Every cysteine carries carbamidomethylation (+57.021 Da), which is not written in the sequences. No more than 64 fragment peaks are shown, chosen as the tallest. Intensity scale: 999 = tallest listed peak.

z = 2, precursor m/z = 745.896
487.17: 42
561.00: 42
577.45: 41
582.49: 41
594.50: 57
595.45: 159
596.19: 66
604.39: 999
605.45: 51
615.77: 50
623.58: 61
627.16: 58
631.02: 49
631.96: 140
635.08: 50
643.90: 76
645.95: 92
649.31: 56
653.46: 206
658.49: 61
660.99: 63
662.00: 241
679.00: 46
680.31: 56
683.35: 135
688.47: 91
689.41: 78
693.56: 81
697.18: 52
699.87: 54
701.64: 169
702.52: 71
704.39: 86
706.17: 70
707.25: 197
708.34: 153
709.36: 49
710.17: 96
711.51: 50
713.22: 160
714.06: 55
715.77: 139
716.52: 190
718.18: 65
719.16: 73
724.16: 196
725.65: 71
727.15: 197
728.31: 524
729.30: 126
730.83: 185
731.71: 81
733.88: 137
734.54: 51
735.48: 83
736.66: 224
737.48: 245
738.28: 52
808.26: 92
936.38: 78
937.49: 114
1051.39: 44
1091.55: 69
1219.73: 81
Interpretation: APDNRETLGHKPR (confidence 0.99)
Modifications: none; Elemental formula: C62H103N23O20; Calculated mass: 1489.7750 Da; Bonds covered: 7 of 12; Protein's organism: Mus musculus; Neutral mass: 1489.777 Da; Residues whose order the peaks leave open: A1-P2, N4-R5, L8-H10, P12-R13
Matched peaks: y6+ (707.25), y7+ (808.26), y8+ (937.49), y10++ (604.39), y11++ (662.00), b6+ (683.35), b10+ (1091.55), b11+ (1219.73), b9-H2O+ (936.38), prec-H2O++ (736.66)

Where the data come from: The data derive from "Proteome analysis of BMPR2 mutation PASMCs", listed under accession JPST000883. Source species: Mus musculus. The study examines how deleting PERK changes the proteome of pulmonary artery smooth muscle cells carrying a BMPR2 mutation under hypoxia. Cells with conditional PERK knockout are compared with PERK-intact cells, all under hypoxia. Sample details: material: pulmonary artery smooth muscle cells; genotype: BMPR2 mutant, PERK conditional knockout; treatment: hypoxia. The proteins underwent trypsin digestion. MS instrument: Orbitrap Fusion ETD. Fragment m/z values are accurate only to about 0.5.